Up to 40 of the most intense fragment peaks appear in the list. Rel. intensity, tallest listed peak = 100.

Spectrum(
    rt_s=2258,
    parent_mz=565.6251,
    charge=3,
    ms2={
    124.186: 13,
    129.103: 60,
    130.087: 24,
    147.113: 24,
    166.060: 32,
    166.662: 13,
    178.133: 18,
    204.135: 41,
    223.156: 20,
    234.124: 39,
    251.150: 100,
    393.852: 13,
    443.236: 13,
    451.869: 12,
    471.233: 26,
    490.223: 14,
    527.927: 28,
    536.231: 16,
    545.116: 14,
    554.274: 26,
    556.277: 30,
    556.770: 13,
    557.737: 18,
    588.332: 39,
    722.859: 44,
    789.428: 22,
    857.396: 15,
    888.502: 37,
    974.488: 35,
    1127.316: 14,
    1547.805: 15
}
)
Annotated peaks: 147.113 [y1], 204.135 [y2], 588.332 [y6], 974.488 [y10], 556.277 [y11^2], 722.859 [y14^2], 527.927 [y15^3], 251.150 [b2], 471.233 [b4], 554.274 [b10^2], 129.103 [y1-H2O], 130.087 [y1-NH3], 223.156 [a2], 443.236 [a4]
Candidate: LHYGIHGTNNPSSIGK
Confidence in the match: good
PTMs: none
Formula: C74H115N23O23
Monoisotopic mass: 1693.8536 Da
Error: -0.1 ppm
Matched intensity: 62%
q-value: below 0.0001
Organism: Bacillus atrophaeus
Order not shown by the fragments: Y3-G4, G7-N10, P11-I14

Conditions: The origin of the sample is Bacillus atrophaeus ATCC 9372. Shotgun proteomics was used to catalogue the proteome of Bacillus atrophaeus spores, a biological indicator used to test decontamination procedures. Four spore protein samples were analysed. Sample details: strain: ATCC 9372; material: spores; extract: SDS-PAGE single band, trypsin digest. The peptides result from digestion with trypsin. Mass spectrometer used: Q Exactive HF.